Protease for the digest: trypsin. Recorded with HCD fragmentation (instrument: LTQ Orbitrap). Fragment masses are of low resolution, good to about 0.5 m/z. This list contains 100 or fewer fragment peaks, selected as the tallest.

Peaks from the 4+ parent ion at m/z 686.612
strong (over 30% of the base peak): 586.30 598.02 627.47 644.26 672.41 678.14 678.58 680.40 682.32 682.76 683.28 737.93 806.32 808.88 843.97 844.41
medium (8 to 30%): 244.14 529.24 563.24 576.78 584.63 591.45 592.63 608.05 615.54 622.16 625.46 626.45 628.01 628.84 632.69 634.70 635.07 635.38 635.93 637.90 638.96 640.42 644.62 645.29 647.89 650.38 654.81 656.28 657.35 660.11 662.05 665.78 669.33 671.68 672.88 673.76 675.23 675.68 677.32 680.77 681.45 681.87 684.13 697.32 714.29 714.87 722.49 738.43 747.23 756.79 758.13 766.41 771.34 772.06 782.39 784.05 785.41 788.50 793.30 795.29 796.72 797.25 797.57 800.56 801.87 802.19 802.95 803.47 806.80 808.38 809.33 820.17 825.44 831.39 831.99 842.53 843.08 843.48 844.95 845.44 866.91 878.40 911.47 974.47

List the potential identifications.
ESGRPIKPPRKDLPDSQQQHQSSK, very high, 99%

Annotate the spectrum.
- y(5), 586.30
- b(6), 640.42
- b(12)-H2O++, 672.41
- p-H2O++++, 682.32
- y(6), 714.29
- b(13)++, 737.93
- y(7), 842.53
- b(15)++, 843.97

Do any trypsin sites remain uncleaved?
2 skipped, after R10 and K11.

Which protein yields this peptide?
Bromodomain-containing protein 2 (BRD2, P25440), residues 319 to 342.